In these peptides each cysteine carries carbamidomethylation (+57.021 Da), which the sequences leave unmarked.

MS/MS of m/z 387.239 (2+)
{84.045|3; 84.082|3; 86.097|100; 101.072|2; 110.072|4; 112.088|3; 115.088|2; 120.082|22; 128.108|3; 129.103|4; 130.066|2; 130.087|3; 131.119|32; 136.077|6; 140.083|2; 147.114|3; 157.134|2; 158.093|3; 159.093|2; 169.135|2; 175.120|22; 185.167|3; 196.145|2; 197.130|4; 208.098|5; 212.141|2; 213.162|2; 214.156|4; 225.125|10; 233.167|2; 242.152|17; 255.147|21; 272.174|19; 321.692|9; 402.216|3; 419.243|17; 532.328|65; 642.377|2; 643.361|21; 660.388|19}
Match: LGAIIMR (high)
Modified residues: none | Formula: C34H64N10O8S | Theoretical neutral mass: 772.4629 Da | Bonds covered: 4 of 6 | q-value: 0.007
Fragment matches:
mz,ion
86.097,L/I immonium
112.088,R-NH3 immonium
158.093,y1-NH3+
175.120,y1+
214.156,a3+
242.152,b3+
402.216,y3-NH3+
419.243,y3+
532.328,y4+
643.361,y6-NH3+
660.388,y6+

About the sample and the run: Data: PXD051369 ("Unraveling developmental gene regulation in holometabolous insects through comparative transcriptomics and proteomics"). Sample: Bombyx mori. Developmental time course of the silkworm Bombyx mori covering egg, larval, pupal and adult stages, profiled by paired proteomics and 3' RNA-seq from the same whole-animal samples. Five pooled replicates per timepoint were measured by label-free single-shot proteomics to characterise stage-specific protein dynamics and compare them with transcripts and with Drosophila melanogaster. Recorded for this sample: material: whole animal; time: egg, freshly laid (white); stage: egg. Digestion: trypsin. The spectra come from Orbitrap Exploris 480, and fragmentation was by HCD.